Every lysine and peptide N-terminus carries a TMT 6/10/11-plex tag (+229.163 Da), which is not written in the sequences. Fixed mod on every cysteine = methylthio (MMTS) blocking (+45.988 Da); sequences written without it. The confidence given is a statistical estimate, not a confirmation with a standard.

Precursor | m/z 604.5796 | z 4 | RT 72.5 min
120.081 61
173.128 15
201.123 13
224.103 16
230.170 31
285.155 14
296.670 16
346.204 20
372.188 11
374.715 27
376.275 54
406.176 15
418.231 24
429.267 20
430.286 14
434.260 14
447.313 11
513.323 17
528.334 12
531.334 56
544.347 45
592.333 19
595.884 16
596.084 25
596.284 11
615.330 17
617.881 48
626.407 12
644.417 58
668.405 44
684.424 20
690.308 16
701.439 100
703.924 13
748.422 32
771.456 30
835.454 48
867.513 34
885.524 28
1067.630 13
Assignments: {"376.28": "y1 +K", "690.31": "y3 +S(+79.97)M(+15.99)", "430.29": "b2 +SL", "531.33": "b3 +T", "644.42": "b4 +L", "701.44": "b5 +G", "885.52": "b7 +PS", "592.33": "y3-98", "296.67": "y3-98^2+", "346.20": "y4-98^2+", "748.42": "y5-98", "374.72": "y5-98^2+", "835.45": "y6-98", "418.23": "y6-98^2+", "513.32": "b3-18", "626.41": "b4-18", "867.51": "b7-18", "1067.63": "b9-18", "173.13": "int(SL-28)", "201.12": "int(SL)", "285.16": "int(LGN)", "372.19": "int(SLGN)", "230.17": "whole tag"}
Matches:
1) SLTLGPSLSLGNISGVS(+79.97)M(+15.99)K, probability 99%
Molecular formula: C96[13C]8H182N23[15N]2O35PS
Calculated mass: 2414.2898 Da
Share of listed intensity explained: 62%
Bond coverage: 7 of 18
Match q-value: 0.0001
Source protein: Protein cordon-bleu (Cobl, Q5NBX1)
Location: 301-319
Neutral mass: 2414.289 Da
Stretches of unproven order: S1-L2, P6-S7, L8-V16, S17-M18

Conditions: Sample from Mus musculus. Sample details: strain: C57BL/6J; material: quadriceps muscle; extract: TiO2 phosphopeptide enrichment (acetyl-lysine flow-through); sex: male; mixed groups: young, aged, aged + Corylin, pooled reference. Protease for the digest: trypsin. Mass spectrometer: Orbitrap Fusion Lumos.